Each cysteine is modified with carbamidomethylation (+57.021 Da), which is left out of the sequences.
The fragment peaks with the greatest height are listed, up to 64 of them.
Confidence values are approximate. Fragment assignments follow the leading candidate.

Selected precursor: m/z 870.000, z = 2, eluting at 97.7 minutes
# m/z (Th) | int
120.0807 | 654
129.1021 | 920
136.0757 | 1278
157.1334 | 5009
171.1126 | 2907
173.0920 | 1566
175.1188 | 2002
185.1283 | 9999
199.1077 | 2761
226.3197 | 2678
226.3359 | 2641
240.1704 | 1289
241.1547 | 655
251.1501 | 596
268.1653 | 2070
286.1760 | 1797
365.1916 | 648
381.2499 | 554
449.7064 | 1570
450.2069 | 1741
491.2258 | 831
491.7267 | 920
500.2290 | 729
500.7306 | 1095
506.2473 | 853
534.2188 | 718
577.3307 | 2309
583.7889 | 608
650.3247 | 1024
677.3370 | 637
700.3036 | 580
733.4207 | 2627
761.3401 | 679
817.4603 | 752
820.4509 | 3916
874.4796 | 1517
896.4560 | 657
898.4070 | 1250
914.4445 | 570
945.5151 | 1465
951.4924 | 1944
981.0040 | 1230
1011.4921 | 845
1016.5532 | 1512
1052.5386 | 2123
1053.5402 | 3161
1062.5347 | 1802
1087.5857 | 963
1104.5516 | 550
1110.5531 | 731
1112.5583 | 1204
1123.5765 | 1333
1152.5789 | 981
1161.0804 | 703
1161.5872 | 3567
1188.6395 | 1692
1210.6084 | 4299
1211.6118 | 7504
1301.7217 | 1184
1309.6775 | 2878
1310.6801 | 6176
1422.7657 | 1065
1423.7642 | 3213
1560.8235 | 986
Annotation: [(175.12, "y1"), (817.46, "y7"), (874.48, "y8"), (945.52, "y9"), (1016.55, "y10"), (1087.59, "y11"), (1188.64, "y12"), (1301.72, "y13"), (171.11, "b2"), (268.17, "b3"), (240.17, "a3"), (120.08, "imm F")]
Best hit: VAPGILTAAAGPVADLFR, 98%
Monoisotopic mass: 1737.9778 Da
Matched intensity: 15%
Cleavages seen: 10 of 17
From protein: Similar to RalBP1 associated Eps domain containing protein 2 (RalBP1-interacting protein 2) (Predicted) (Reps2, A6K2P2)
Protein's organism: Rattus norvegicus
Neutral mass: 1737.985 Da
Stretches of unproven order: V1-A2, G4-I5, P12-F17
Further peaks fit a co-eluting peptide: LATPTYGDLNHLVSATMSGVTTSLR (3+, m/z 869.11): b2 185.13, b3 286.18, y5 577.33, y7 733.42, y8 820.45, y9 951.49, y10 1052.54, y11 1123.58, y12 1210.61, y13 1309.68, y14 1422.77

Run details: Taxonomy: Rattus norvegicus. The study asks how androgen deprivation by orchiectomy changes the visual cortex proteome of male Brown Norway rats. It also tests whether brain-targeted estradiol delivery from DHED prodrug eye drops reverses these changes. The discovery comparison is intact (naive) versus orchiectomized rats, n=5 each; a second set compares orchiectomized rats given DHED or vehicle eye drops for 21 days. Visual cortex homogenized in 8 M urea, reduced, alkylated, trypsin digested, C18 cleanup; nanoLC on PepMap Neo C18 with Orbitrap Exploris 480, positive mode, DDA (90 min gradient) and DIA (60 min, variable 8 m/z windows). The sample: strain: Brown Norway; material: visual cortex; treatment: orchiectomy. Protein cleavage by trypsin. Analysis was carried out on Orbitrap Exploris 480.